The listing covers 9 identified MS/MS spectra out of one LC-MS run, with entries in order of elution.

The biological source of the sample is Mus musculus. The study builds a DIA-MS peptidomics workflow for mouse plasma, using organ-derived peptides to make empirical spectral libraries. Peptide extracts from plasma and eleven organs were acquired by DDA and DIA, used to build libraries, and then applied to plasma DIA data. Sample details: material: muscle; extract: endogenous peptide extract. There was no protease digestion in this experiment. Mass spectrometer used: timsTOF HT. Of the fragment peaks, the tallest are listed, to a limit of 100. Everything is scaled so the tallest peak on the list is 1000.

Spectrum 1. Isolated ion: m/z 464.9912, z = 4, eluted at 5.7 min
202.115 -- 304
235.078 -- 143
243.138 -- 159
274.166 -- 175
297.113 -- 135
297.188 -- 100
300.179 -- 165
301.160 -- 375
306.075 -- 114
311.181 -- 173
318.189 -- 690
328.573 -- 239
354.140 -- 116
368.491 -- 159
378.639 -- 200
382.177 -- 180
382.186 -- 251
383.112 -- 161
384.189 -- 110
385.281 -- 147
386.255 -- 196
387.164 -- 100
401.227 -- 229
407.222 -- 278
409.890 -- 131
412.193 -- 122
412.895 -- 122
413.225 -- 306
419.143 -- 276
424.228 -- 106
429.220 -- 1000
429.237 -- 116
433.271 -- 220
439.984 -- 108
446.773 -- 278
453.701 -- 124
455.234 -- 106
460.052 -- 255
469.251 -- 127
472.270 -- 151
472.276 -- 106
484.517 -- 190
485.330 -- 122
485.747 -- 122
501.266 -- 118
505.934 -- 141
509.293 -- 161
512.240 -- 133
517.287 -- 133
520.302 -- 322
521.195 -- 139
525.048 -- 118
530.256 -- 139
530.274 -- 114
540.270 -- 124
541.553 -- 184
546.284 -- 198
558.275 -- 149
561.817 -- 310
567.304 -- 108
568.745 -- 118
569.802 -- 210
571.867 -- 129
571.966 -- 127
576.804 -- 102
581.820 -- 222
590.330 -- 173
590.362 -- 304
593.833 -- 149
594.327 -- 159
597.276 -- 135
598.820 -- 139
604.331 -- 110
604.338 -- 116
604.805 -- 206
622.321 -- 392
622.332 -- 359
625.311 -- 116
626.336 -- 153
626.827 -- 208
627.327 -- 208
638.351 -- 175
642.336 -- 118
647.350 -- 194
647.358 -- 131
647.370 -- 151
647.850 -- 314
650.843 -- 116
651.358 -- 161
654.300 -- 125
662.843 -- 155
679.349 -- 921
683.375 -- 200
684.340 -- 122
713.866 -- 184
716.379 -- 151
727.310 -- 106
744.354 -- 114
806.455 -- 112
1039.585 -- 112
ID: RGSQAGGGM[Oxidation]SSFKTRVKS (very high, 99%)
Marked peaks:
429.22 b4
679.35 y13 2+
318.19 y8 3+
301.16 b3
622.33 y11 2+
520.30 y9 2+
590.36 y5
401.23 a4
433.27 y7 2+
647.35 y13-CH4SO 2+
590.33 y11-CH4SO 2+
597.28 b7-NH3
654.30 b8-NH3
412.19 b4-NH3
642.34 y12-NH3 2+
650.84 y12 2+
1039.59 y9

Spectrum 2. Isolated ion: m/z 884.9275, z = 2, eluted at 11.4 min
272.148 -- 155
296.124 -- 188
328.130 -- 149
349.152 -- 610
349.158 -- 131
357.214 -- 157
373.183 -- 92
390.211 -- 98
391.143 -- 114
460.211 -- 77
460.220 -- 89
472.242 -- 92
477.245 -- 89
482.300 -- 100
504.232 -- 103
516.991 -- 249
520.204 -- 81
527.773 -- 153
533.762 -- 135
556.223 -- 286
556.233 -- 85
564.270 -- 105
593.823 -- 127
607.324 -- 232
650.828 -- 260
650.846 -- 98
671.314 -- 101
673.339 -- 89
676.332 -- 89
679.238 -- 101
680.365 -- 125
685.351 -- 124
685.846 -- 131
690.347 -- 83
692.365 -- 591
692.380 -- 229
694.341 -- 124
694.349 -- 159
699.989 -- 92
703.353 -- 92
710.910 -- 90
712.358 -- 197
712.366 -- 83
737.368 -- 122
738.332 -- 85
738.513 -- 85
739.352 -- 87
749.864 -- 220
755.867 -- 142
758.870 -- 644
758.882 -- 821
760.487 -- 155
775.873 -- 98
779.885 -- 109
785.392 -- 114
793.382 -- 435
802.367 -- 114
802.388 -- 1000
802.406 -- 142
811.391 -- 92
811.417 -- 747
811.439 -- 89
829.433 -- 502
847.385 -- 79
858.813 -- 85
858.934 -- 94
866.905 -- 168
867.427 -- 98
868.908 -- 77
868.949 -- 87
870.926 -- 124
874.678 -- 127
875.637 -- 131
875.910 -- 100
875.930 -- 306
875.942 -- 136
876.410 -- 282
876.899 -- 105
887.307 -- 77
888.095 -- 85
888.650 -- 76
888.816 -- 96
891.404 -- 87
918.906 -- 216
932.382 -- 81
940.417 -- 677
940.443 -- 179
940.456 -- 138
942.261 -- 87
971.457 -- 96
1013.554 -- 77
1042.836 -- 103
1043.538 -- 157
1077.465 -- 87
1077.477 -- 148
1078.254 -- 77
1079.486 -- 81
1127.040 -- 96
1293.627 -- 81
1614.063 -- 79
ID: SNFKSKHPSSISSESF (very high, 99%)
Marked peaks:
802.39 b15 2+
811.42 b7-H2O
940.42 y9
758.87 b14 2+
349.15 b3
829.43 b7
793.38 b15-H2O 2+
875.93 precursor-H2O 2+
556.22 y5
876.41 precursor-NH3 2+
650.83 b12 2+
607.32 b11 2+
692.38 b6
749.86 b14-H2O 2+
694.35 b13 2+
1077.48 y10
685.85 b13-NH3 2+
685.35 b13-H2O 2+
391.14 internal SSES
564.27 b5
390.21 internal NFK
775.87 y14-NH3 2+
472.24 internal PSSIS
460.22 b4-NH3
477.25 b4
738.33 y7-H2O

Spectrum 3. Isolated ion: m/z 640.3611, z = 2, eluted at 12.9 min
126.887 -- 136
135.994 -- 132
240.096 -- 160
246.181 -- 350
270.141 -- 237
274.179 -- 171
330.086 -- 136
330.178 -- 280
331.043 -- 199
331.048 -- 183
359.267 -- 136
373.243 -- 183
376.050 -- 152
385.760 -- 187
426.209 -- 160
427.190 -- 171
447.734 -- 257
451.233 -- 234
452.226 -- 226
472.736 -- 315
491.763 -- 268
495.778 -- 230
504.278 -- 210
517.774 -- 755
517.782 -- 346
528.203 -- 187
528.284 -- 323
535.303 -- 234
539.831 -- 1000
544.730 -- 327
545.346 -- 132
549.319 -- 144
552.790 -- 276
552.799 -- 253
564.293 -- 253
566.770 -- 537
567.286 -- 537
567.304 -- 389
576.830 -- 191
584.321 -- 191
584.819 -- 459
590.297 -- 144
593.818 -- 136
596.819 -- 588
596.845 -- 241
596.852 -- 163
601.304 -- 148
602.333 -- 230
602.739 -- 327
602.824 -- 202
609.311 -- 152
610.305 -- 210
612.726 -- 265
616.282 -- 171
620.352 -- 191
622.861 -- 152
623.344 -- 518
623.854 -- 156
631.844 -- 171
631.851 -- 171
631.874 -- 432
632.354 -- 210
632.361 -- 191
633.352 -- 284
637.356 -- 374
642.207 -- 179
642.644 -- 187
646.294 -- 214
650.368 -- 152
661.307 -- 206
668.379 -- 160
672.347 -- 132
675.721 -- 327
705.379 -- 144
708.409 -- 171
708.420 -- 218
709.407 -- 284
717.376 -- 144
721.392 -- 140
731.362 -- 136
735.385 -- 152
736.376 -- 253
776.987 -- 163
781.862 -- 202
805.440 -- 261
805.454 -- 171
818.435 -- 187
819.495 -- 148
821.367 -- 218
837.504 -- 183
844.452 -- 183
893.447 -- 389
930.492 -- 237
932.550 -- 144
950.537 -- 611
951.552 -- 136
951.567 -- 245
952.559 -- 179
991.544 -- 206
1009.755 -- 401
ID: SNKNKYWLVK (very high, 99%)
Marked peaks:
539.83 y8 2+
517.77 b8 2+
950.54 y7
567.30 b9 2+
246.18 y2
330.18 b3
596.85 y9 2+
452.23 b7-H2O 2+
632.35 precursor-NH3 2+ isotope
427.19 b4-NH3
631.85 precursor-NH3 2+
708.41 y5
426.21 b4-H2O
735.39 b6
717.38 b6-H2O
359.27 y3
545.35 y4

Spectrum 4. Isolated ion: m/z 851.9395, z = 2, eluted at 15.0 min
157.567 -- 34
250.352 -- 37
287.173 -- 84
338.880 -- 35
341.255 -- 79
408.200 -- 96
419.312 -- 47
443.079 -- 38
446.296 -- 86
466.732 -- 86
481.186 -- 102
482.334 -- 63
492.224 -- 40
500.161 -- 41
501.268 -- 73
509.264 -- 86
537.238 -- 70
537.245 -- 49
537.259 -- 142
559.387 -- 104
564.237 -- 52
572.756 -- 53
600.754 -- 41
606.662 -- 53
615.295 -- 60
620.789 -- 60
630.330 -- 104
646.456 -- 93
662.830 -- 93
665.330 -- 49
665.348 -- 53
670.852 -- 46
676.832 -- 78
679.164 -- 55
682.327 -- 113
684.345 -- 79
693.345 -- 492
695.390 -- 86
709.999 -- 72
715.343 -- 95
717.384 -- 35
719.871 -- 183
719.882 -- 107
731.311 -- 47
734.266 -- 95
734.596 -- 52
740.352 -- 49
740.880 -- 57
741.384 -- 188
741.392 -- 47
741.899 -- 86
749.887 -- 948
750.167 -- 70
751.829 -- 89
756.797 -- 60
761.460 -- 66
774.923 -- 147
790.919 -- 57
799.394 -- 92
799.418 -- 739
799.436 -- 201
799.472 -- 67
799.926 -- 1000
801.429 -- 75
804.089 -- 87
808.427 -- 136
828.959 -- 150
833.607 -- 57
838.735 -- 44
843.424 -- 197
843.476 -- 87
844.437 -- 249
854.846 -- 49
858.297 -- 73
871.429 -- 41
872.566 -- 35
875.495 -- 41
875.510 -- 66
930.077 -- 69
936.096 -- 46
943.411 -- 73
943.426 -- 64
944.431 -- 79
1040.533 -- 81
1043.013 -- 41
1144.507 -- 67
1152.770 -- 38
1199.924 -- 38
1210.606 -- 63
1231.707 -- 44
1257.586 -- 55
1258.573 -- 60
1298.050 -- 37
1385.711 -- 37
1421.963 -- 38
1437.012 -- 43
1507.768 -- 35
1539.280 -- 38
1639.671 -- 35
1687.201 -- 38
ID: GVNHEKYDNSLKIVS (very high, 99%)
Marked peaks:
799.93 b14 2+ isotope
749.89 b13 2+
799.42 b14 2+
693.35 b12 2+
843.42 precursor-NH3 2+
741.38 b13-NH3 2+
559.39 y5
408.20 b4
446.30 y4
341.26 internal KIV
684.35 b12-H2O 2+
537.24 b5
1144.51 b10
943.43 b8
620.79 b11-NH3 2+
740.88 b13-H2O 2+
790.92 b14-NH3 2+
1257.59 b11
572.76 b10 2+
564.24 b10-NH3 2+
665.33 b6
875.50 y8

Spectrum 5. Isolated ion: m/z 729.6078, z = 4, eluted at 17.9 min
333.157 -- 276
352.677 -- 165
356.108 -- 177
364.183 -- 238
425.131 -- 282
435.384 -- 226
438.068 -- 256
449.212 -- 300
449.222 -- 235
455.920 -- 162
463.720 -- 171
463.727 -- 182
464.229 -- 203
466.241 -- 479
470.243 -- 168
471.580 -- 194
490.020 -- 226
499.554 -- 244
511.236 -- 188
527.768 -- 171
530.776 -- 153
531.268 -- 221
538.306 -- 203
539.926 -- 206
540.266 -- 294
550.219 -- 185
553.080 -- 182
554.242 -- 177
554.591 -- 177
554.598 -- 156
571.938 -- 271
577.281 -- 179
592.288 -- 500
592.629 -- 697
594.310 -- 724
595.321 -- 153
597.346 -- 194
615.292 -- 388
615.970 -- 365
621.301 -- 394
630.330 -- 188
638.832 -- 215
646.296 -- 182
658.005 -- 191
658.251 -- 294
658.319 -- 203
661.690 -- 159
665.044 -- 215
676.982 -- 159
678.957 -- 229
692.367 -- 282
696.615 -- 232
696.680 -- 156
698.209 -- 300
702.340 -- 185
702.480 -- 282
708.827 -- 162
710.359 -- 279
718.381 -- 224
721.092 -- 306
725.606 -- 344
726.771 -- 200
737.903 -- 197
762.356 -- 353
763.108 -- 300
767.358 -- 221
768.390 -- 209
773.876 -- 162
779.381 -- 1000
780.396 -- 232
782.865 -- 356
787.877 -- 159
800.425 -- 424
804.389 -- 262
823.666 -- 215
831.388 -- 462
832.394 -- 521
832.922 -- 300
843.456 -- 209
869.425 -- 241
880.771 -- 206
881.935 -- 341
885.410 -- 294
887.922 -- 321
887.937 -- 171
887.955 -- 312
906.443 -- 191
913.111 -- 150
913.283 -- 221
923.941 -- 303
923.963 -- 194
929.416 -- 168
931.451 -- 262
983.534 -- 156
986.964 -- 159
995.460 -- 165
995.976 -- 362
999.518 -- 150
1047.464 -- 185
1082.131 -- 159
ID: VQQKSTQQMKTEEDLSQFGQQRQY (high, 90%)
Marked peaks:
779.38 y6
592.29 b15 3+
466.24 y3
831.39 b14 2+
800.43 b7
621.30 b16 3+
762.36 y6-NH3
449.21 y3-NH3
333.16 internal QFG
931.45 b16 2+
869.43 b22 3+
464.23 y7 2+ isotope
463.73 y7 2+
887.94 b15 2+
773.88 b13 2+
986.96 b17-NH3 2+
554.60 b14 3+

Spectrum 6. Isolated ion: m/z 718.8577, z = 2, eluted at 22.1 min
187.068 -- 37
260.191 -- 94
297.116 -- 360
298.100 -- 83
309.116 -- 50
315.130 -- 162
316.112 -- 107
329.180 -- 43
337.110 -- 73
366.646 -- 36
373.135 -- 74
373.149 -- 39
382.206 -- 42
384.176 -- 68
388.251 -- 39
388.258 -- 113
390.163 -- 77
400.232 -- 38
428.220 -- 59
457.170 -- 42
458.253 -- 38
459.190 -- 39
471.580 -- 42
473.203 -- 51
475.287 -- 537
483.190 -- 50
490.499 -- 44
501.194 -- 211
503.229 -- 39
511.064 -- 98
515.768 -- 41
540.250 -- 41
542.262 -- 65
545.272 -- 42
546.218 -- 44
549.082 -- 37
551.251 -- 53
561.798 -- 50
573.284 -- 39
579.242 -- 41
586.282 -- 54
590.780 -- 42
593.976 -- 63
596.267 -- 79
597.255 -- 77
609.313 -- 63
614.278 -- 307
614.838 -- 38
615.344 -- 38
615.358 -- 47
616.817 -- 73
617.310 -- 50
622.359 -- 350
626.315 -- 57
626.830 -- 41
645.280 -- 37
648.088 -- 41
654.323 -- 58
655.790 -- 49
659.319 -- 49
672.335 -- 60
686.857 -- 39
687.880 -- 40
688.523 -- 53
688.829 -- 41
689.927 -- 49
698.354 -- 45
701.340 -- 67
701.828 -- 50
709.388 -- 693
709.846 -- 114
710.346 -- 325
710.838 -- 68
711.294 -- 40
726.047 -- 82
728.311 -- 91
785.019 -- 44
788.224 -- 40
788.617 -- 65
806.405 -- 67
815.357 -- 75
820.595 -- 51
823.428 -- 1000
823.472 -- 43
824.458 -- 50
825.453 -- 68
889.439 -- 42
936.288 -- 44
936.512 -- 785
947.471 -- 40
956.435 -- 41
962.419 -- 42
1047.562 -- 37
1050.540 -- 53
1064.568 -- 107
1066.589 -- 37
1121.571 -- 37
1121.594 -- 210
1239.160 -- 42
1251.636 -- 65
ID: GEEGQLNSFSQLK (very high, 99%)
Marked peaks:
823.43 y7
936.51 y8
709.39 y6
475.29 y4
622.36 y5
710.35 precursor-NH3 2+
614.28 b6
501.19 b5
1121.59 y10
315.13 internal EGQ
709.85 precursor-H2O 2+
388.26 y3
316.11 b3
1064.57 y9
728.31 b7
298.10 b3-H2O
596.27 b6-H2O
597.26 b6-NH3
815.36 b8
373.14 b4
616.82 y11-H2O 2+
806.41 y7-NH3
586.28 a6
483.19 b5-H2O
617.31 y11-NH3 2+
329.18 internal SQL
962.42 b9
711.29 b7-NH3
458.25 y4-NH3
187.07 b2

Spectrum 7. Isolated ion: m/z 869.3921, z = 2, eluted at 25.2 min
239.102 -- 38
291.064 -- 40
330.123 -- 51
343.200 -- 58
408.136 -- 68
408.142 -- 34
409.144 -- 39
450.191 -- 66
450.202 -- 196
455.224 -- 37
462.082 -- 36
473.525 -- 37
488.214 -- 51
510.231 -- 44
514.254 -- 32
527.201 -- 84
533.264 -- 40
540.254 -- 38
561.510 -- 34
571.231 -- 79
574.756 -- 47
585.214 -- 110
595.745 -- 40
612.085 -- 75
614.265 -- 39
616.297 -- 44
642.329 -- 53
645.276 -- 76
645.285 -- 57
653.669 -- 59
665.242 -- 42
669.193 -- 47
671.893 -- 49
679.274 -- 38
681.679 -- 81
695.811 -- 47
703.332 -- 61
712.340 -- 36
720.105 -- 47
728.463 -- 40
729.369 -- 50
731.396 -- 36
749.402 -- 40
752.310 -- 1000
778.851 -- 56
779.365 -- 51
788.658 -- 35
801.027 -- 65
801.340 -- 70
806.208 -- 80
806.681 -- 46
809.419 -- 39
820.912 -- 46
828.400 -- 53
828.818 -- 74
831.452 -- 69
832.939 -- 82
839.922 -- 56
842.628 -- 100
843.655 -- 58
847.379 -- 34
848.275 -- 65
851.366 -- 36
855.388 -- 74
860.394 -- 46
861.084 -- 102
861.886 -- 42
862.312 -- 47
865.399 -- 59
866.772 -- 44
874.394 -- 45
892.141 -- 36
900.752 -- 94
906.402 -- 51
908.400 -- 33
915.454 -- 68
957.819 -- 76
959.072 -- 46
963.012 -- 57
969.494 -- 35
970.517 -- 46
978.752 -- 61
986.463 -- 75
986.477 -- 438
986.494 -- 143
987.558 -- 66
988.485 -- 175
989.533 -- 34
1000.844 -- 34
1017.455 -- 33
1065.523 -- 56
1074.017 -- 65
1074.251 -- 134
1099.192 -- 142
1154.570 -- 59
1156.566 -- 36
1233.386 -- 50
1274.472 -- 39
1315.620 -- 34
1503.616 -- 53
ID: ADASKGDDLLPAGTEDY (high, 90%)
Marked peaks:
752.31 y7
986.48 b10
527.20 y4
855.39 b9-H2O
865.40 y8
1154.57 b12
645.29 b7
778.85 b16 2+
1065.52 b11-H2O
860.39 precursor-H2O 2+
533.26 b11-H2O 2+
455.22 b5-H2O
712.34 b15-H2O 2+
408.14 y3-H2O
847.38 y8-H2O

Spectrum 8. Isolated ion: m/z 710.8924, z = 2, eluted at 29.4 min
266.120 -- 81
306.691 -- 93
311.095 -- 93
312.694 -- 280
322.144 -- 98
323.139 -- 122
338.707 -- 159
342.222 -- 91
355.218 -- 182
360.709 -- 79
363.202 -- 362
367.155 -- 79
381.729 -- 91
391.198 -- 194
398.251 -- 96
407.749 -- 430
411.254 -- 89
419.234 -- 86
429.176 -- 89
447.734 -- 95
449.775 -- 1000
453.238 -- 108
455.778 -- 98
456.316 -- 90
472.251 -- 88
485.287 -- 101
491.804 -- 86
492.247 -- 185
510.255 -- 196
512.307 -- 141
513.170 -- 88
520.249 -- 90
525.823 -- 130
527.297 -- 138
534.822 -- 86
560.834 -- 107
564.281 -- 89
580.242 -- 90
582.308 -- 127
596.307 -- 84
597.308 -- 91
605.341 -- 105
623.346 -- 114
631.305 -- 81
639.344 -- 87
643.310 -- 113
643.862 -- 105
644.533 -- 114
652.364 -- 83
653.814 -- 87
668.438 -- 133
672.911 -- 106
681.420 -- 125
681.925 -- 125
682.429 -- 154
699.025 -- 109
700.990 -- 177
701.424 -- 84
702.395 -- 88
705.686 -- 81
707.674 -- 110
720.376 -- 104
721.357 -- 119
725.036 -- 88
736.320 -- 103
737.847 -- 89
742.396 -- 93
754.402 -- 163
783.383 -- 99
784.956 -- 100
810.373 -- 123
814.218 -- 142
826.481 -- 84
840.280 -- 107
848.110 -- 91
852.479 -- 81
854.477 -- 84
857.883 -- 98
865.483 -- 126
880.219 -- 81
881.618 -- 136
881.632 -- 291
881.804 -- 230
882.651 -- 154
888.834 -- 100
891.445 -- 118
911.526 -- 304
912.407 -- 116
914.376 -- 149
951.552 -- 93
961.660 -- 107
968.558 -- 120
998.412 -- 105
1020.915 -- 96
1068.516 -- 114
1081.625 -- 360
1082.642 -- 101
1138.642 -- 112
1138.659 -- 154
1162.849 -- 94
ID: AKVNNASLIGLGYT (high, 90%)
Marked peaks:
1081.63 b11
911.53 b9
510.26 y5
492.25 y5-H2O
1138.66 b12
527.30 b5
968.56 b10
623.35 y6
453.24 y4
560.83 b12-H2O 2+
605.34 y6-H2O
322.14 y3-H2O

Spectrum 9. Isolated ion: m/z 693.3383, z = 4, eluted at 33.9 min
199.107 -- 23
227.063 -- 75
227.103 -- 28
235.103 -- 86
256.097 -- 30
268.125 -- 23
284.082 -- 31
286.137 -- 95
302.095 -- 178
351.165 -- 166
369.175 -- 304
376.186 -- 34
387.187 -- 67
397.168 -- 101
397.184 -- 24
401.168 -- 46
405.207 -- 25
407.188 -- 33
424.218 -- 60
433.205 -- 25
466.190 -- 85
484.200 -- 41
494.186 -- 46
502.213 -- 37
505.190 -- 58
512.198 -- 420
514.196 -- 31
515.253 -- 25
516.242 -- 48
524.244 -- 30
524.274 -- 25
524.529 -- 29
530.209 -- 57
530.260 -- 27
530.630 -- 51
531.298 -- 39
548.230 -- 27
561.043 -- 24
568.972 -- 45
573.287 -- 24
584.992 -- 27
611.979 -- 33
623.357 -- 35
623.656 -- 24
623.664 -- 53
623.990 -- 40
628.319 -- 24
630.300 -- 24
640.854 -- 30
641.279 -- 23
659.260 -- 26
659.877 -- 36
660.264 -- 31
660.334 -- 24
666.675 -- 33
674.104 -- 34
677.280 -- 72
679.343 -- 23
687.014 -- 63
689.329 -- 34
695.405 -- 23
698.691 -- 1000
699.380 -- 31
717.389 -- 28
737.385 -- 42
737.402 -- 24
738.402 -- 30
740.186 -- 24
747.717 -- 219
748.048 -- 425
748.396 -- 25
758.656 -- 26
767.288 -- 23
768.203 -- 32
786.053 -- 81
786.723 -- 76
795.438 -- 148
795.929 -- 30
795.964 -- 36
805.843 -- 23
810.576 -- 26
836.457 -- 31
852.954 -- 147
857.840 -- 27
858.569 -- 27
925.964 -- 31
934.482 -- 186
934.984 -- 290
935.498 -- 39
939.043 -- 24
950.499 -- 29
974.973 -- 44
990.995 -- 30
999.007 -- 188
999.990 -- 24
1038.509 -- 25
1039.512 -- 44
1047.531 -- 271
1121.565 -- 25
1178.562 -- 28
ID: EDGLDFPEYDGVDRVINVNAKNYK (very high, 99%)
Marked peaks:
698.69 y18 3+
748.05 y19 3+ isotope
512.20 b5-H2O
934.98 y16 2+ isotope
1047.53 y18 2+
747.72 y19 3+
999.01 y17 2+
934.48 y16 2+
302.10 b3
795.44 y14 2+
852.95 y15 2+
397.17 b4-H2O
286.14 internal DGL
786.05 y20 3+
227.06 b2-H2O
677.28 b6
424.22 y3
505.19 internal PEYD
530.21 b5
530.63 y14 3+
401.17 internal DGLD
568.97 y15 3+
502.21 a5
659.88 y11 2+
623.36 y5
376.19 internal LDF
407.19 y3-NH3
925.96 y16-NH3 2+
836.46 y7
284.08 b3-H2O
950.50 y8
717.39 y12 2+
227.10 internal PE
1178.56 y20 2+
659.26 b6-H2O
433.21 internal GLDF
1038.51 y18-H2O 2+
737.40 y6
199.11 internal PE-CO